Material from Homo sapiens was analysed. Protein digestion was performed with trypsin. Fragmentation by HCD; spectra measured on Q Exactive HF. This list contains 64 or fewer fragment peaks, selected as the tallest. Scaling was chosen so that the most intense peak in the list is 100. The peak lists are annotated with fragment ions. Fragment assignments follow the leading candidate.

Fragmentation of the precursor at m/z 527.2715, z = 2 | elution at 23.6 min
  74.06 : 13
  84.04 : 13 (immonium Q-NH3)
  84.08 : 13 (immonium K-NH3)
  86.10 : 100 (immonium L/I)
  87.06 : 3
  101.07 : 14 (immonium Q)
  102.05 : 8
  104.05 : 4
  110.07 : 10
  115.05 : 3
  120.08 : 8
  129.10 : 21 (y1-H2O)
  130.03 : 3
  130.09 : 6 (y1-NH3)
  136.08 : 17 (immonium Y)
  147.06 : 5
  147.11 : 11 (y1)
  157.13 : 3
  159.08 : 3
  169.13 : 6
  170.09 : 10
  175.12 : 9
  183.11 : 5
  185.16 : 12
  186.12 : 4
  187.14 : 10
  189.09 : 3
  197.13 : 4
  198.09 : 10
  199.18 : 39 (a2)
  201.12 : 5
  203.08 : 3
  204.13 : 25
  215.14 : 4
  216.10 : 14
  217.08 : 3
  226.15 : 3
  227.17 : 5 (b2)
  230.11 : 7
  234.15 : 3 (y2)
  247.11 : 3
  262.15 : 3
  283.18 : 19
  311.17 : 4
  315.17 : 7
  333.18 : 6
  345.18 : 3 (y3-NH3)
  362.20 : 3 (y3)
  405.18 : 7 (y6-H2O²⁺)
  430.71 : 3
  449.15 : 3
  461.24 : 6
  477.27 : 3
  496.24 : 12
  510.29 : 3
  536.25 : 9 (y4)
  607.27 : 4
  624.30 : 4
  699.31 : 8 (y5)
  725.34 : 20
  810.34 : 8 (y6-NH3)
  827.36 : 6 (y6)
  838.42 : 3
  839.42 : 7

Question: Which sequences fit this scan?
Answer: LIQYC(pam)QSK
Confidence: 99%
Likely interfering peptide: GGTLTQYEGK (2+, m/z 527.27): b2 115.05, y2 204.13, b3 216.10, y3 333.18, y4 496.24, y5 624.30, y6 725.34